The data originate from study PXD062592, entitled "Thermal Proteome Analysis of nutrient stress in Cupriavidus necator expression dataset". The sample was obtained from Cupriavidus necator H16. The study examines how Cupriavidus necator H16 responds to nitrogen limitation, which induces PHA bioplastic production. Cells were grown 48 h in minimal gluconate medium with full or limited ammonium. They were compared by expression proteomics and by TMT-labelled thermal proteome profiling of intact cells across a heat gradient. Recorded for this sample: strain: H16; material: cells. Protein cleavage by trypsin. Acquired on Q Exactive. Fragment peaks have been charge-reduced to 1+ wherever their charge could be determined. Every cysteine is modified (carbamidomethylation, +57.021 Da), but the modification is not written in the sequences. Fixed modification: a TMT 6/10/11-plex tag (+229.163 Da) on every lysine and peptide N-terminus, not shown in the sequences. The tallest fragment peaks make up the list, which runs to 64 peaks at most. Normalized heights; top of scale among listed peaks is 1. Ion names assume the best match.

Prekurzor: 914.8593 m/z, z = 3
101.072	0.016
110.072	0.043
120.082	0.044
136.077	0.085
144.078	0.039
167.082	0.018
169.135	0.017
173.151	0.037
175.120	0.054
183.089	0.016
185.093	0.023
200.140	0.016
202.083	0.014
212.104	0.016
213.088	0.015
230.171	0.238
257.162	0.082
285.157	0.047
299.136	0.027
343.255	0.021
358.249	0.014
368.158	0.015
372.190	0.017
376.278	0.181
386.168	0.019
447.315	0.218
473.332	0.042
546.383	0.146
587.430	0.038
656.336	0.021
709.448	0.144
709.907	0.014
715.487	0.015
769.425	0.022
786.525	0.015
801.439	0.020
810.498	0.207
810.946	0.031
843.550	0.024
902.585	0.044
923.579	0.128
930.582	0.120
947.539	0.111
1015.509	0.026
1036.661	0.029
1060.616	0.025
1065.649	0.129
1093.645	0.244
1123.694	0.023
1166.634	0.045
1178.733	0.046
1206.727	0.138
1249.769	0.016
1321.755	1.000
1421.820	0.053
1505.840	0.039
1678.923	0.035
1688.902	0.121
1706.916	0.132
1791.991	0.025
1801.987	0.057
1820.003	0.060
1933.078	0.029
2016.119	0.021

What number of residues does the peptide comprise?
Residue count: 19.

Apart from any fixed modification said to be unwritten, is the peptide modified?
The answer is no.

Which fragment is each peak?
{"immonium Q": 101.072, "immonium Y": 136.077, "internal PS-H2O": 167.082, "internal PS": 185.093, "internal SN": 202.083, "internal DP": 213.088, "tag ion": 230.171, "internal PSN": 299.136, "b2²⁺": 358.249, "y1": 376.278, "internal PSNS": 386.168, "y2": 447.315, "y3": 546.383, "b1": 587.430, "y4": 709.448, "b9²⁺": 709.907, "b2": 715.487, "b3": 786.525, "b11-H2O²⁺": 801.439, "y5": 810.498, "b4": 843.550, "a5": 902.585, "y6": 923.579, "b5": 930.582, "y7": 1036.661, "a6": 1065.649, "b6": 1093.645, "y8": 1123.694, "a7": 1178.733, "b7": 1206.727, "b8": 1321.755, "y11": 1421.820, "b10": 1505.840, "a12": 1678.923, "b12-H2O": 1688.902, "b12": 1706.916, "b13-H2O": 1801.987, "b13": 1820.003, "b14": 1933.078, "b15-H2O": 2016.119}

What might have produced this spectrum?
{"KQAGSYIDPSNSLLTYVAK": 0.99}

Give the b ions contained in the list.
b1, b2, b3, b4, b5, b6, b7, b8, b9, b10, b12, b13 and b14.

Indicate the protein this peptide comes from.
Efflux RND transporter periplasmic adaptor subunit (E6A55_17125, A0AAE5ZH08), residues 192 to 210; it is shared, with other genes numbering 1.